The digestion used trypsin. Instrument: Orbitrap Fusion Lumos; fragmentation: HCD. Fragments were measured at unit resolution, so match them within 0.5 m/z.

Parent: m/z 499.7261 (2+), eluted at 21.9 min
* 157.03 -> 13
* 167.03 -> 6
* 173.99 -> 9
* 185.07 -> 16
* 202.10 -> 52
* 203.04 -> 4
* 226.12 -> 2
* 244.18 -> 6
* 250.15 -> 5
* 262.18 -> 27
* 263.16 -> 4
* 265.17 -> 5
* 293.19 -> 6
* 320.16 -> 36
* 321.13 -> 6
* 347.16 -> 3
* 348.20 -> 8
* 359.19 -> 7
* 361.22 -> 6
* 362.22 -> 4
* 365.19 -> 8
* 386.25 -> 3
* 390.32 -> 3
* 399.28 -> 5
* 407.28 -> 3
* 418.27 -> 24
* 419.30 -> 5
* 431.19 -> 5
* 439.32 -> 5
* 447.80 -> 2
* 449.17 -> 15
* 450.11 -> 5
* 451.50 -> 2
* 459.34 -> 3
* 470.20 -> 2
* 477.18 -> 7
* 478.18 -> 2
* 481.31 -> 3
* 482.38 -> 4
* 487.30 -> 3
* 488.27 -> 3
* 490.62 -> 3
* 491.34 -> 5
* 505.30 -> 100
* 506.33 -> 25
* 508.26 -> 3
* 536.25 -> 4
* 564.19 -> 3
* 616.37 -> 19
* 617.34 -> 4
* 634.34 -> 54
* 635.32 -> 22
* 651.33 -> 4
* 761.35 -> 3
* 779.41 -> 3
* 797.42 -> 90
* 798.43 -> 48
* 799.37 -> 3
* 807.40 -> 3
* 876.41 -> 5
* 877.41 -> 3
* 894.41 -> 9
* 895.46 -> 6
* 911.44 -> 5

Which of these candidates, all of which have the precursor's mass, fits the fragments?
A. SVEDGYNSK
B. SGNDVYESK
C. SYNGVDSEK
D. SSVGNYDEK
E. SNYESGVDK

E (SNYESGVDK).

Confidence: high
Fragment assignments: 505.30: y5 | 797.42: y7 | 634.34: y6 | 202.10: b2 | 798.43: y7 isotope | 262.18: y2 | 506.33: y5 isotope | 418.27: y4 | 635.32: y6 isotope | 616.37: y6-H2O | 185.07: b2-NH3 | 894.41: y8-NH3 | 173.99: a2 | 348.20: b3-NH3 | 365.19: b3 | 477.18: b4-NH3 | 895.46: y8-NH3 isotope | 361.22: y3 | 911.44: y8 | 419.30: y4 isotope | 488.27: y5-NH3 | 779.41: y7-H2O | 487.30: y5-H2O | 564.19: b5-NH3 | 347.16: b3-H2O | 478.18: b4-NH3 isotope